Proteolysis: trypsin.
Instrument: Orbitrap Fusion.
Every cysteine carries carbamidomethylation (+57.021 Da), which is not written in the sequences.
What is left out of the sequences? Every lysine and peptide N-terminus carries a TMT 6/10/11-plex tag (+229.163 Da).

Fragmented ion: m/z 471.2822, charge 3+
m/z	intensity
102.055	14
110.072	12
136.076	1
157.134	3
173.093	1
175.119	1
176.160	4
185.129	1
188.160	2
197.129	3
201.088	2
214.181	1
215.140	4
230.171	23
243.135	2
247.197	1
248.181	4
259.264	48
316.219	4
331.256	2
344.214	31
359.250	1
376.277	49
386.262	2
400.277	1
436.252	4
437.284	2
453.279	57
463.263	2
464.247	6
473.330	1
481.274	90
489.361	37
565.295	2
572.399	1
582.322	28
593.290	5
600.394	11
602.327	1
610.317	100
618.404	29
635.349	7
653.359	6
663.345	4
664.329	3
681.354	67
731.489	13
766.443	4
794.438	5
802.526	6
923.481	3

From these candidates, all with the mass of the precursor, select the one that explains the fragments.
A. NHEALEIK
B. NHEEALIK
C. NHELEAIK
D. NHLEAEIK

A - NHEALEIK. b and y ions matched in the spectrum: 11 for A, 7 for B, 7 for C and 7 for D.

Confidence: 99%
Assigned peaks: 610.317 -> b3+, 481.274 -> b2+, 681.354 -> b4+, 453.279 -> a2+, 376.277 -> y1+, 489.361 -> y2+, 344.214 -> b1+, 618.404 -> y3+, 582.322 -> a3+, 230.171 -> cleaved tag, 102.055 -> immonium E, 731.489 -> y4+, 110.072 -> immonium H, 600.394 -> y3-H2O+, 802.526 -> y5+, 464.247 -> b2-NH3+, 653.359 -> a4+, 794.438 -> b5+, 593.290 -> b3-NH3+, 316.219 -> a1+, 766.443 -> a5+, 663.345 -> b4-H2O+, 215.140 -> internal-LE-CO, 923.481 -> b6+, 664.329 -> b4-NH3+, 157.134 -> internal-AL-CO, 243.135 -> internal-LE, 463.263 -> b2-H2O+, 201.088 -> internal-EA, 359.250 -> y1-NH3+, 185.129 -> internal-AL, 173.093 -> internal-EA-CO